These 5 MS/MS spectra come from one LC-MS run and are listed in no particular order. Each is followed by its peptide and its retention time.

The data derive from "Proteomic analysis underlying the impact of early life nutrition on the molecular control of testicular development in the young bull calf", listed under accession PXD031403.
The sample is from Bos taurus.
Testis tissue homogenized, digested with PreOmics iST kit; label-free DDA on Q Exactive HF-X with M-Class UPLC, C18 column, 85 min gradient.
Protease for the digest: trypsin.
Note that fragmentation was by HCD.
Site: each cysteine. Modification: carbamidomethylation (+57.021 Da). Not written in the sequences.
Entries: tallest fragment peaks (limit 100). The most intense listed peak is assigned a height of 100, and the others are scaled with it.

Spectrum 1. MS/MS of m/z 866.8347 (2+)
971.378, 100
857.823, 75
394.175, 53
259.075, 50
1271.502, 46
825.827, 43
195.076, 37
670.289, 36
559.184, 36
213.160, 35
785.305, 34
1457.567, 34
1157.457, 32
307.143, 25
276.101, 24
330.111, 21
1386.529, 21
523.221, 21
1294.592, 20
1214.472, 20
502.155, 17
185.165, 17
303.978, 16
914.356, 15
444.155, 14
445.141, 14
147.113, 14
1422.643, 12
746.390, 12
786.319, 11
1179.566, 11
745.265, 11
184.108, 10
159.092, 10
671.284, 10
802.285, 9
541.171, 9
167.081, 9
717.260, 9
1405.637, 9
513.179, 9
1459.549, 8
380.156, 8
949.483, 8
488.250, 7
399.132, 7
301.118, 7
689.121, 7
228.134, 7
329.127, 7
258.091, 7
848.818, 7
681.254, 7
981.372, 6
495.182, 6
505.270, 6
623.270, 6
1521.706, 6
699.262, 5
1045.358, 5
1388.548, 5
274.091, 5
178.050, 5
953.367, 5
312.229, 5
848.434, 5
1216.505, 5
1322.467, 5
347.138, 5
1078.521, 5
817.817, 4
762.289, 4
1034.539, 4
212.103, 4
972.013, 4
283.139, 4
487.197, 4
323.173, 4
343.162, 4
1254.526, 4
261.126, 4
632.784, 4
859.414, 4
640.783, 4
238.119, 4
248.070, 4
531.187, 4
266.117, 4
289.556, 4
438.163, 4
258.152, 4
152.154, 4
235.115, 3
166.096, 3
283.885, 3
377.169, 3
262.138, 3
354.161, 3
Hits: {"QM[+15.9949]ADGGWGEDFESCK": 0.99}
Identified fragments:
147.113 → y1
307.143 → y2
394.175 → y3
523.221 → y4
670.289 → y5
914.356 → y7
971.378 → y8
1157.457 → y9
1214.472 → y10
1271.502 → y11
1386.529 → y12
1457.567 → y13
276.101 → b2
347.138 → b3
762.289 → b7
953.367 → y8-H2O
212.103 → b2-CH4SO
258.091 → b2-H2O
259.075 → b2-NH3
283.139 → b3-CH4SO
329.127 → b3-H2O
330.111 → b3-NH3
444.155 → b4-H2O
445.141 → b4-NH3
559.184 → b6-NH3
745.265 → b7-NH3
802.285 → b8-NH3
1322.467 → b12-NH3
857.823 → prec-H2O 2+
248.070 → int(SC)
159.092 → Imm-W
Further peaks fit a co-eluting peptide: VLVQDTETETLTQEK, 2+, precursor 867.44. Ions: b2 213.160, b3 312.229, y7 848.434, y8 949.483, y9 1078.521
Elution time: 51.7 minutes

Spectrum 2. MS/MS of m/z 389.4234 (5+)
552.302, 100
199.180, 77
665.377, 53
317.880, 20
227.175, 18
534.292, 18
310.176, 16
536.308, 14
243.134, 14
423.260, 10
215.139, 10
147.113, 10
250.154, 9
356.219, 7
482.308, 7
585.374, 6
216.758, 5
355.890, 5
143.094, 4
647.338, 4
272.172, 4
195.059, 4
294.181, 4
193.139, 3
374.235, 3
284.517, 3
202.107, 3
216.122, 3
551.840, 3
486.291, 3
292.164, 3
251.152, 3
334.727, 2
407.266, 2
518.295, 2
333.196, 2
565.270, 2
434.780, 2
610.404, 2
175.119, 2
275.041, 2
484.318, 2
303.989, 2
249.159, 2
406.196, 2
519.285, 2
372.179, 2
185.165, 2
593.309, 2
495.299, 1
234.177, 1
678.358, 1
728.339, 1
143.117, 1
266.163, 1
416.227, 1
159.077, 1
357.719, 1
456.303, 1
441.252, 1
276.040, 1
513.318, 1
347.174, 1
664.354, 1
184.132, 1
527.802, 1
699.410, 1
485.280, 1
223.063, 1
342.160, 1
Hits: {"ILHGEQYLELHKPIPR": 0.99}
Identified fragments:
175.119 → y1
272.172 → y2
482.308 → y4
610.404 → y5
374.235 → y6 2+
495.299 → y8 2+
551.840 → y9 2+
227.175 → b2
678.358 → b6
486.291 → y8-H2O 2+
199.180 → a2
356.219 → int(LEL)
406.196 → int(YLE)
519.285 → int(YLEL)
Elution time: 51.5 minutes

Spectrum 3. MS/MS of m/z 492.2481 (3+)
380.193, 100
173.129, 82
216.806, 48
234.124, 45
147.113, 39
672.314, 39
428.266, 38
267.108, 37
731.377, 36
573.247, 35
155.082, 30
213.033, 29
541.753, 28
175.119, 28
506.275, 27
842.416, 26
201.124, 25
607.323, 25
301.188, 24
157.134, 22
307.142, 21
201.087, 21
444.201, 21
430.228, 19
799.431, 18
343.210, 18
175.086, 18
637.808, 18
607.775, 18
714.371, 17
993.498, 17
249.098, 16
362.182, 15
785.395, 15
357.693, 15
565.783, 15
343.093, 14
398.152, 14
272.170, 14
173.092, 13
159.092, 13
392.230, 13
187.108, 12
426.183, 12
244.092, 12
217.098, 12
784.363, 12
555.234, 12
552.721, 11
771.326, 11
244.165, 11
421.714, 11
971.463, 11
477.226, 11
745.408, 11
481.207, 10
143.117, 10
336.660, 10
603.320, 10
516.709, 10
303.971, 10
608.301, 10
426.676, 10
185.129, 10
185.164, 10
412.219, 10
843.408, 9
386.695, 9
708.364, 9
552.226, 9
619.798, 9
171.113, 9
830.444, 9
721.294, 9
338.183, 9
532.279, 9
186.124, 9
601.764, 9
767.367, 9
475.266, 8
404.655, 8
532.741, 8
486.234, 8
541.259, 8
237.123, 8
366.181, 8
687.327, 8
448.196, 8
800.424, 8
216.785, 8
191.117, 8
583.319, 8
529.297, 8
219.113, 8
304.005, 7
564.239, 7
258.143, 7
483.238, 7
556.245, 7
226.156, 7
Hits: {"TVGSHGDLTTYAPR": 0.99}
Identified fragments:
175.119 → y1
272.170 → y2
343.210 → y3
506.275 → y4
607.323 → y5
708.364 → y6
993.498 → y9
565.783 → y10 2+
637.808 → y12 2+
201.124 → b2
258.143 → b3
767.367 → b8
173.129 → a2
Further peaks fit a co-eluting peptide: NFDQEGLVEHCK, 3+, precursor 492.56. Ions: y1 147.113, y2 307.142, y3 444.201, y4 573.247, y5 672.314, y6 785.395, y7 842.416, y8 971.463
Elution time: 35.9 minutes

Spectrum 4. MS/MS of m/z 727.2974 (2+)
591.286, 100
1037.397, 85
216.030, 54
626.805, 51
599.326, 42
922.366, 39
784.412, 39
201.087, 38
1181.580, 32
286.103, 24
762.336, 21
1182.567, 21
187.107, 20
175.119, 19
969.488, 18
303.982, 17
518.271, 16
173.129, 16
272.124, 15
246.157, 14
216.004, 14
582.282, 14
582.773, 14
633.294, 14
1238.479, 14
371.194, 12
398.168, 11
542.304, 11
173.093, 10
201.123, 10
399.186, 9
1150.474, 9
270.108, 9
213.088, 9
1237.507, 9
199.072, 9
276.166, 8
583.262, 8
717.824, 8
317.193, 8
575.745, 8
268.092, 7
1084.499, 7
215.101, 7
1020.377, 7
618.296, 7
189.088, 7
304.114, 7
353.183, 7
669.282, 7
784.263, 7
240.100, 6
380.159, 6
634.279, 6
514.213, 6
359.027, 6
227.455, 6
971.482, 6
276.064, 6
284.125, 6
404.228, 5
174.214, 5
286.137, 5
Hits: {"ESSIDCEDNQTR": 0.99}
Identified fragments:
175.119 → y1
276.166 → y2
404.228 → y3
518.271 → y4
633.294 → y5
762.336 → y6
922.366 → y7
1037.397 → y8
1150.474 → y9
575.745 → y9 2+
1237.507 → y10
304.114 → b3
1020.377 → y8-NH3
199.072 → b2-H2O
286.103 → b3-H2O
399.186 → b4-H2O
514.213 → b5-H2O
189.088 → a2
Further peaks fit a co-eluting peptide: AEAPDGQGQGPQAAR, 2+, precursor 726.84. Ions: b2 201.087, y2 246.157, b3 272.124, y3 317.193, y5 542.304, y6 599.326, b7 669.282, y10 969.488
Elution time: 18.1 minutes

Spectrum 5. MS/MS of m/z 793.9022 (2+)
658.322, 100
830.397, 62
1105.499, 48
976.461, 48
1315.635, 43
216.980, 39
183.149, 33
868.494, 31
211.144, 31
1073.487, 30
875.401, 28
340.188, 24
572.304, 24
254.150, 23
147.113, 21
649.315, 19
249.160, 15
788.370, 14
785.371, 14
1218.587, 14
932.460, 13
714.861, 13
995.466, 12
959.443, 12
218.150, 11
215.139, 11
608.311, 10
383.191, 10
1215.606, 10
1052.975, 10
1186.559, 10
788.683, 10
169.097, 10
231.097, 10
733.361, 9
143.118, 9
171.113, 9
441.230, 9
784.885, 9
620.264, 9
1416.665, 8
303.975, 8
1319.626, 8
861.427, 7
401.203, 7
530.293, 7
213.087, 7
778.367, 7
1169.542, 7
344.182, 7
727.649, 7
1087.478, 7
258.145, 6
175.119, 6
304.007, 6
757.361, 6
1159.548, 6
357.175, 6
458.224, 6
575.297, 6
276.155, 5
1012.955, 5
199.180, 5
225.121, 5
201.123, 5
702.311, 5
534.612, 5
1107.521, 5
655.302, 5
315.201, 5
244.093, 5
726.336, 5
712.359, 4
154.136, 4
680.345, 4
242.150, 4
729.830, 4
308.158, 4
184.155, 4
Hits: {"ASLPLETSESPQEAK": 0.99}
Identified fragments:
147.113 → y1
218.150 → y2
572.304 → y5
788.370 → y7
875.401 → y8
976.461 → y9
1105.499 → y10
1218.587 → y11
1315.635 → y12
658.322 → y12 2+
714.861 → y13 2+
201.123 → y2-NH3
458.224 → y4-NH3
959.443 → y9-NH3
1087.478 → y10-H2O
649.315 → y12-H2O 2+
254.150 → b3-H2O
784.885 → prec-H2O 2+
183.149 → int(LP-CO)
211.144 → int(LP)
213.087 → int(ET-H2O)
231.097 → int(ET)
340.188 → int(PLE)
344.182 → int(LET)
184.155 → int(LP-CO) isotope
Elution time: 46.1 minutes